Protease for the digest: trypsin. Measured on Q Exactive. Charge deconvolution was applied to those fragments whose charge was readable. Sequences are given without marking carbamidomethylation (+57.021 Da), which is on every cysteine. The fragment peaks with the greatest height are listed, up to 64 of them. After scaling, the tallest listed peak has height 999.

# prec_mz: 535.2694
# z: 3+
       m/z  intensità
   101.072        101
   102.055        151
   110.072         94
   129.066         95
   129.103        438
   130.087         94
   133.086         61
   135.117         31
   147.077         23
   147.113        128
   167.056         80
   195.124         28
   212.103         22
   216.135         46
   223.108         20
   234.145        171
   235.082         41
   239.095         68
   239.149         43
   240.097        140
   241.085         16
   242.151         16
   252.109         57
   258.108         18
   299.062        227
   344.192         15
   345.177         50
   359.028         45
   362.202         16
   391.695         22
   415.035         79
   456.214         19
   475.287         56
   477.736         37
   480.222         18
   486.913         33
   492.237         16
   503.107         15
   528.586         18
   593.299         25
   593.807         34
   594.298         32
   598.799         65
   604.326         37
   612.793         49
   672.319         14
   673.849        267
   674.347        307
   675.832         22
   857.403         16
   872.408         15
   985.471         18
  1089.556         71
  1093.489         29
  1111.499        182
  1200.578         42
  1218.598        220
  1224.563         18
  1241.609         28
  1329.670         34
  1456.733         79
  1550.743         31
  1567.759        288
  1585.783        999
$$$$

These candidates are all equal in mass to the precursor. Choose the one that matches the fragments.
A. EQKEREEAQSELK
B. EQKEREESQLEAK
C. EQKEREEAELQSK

Final answer: C, EQKEREEAELQSK. Matching b and y ions: 7 for A, 5 for B and 9 for C.

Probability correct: 98%
Explained peaks: 101.072 immonium Q | 102.055 a1+ | 129.103 y1-H2O+ | 130.087 y1-NH3+ | 147.113 y1+ | 216.135 y2-H2O+ | 234.145 y2+ | 240.097 b2-H2O+ | 241.085 b2-NH3+ | 258.108 b2+ | 344.192 y3-H2O+ | 345.177 y3-NH3+ | 362.202 y3+ | 391.695 b6-H2O++ | 456.214 b7-H2O++ | 475.287 y4+ | 604.326 y5+ | 612.793 b10-H2O++ | 673.849 y11++ | 674.347 y11++ isotope | 1089.556 y9+ | 1111.499 b9-H2O+ | 1200.578 y10-H2O+ | 1218.598 y10+ | 1329.670 y11-NH3+ | 1456.733 y12-H2O+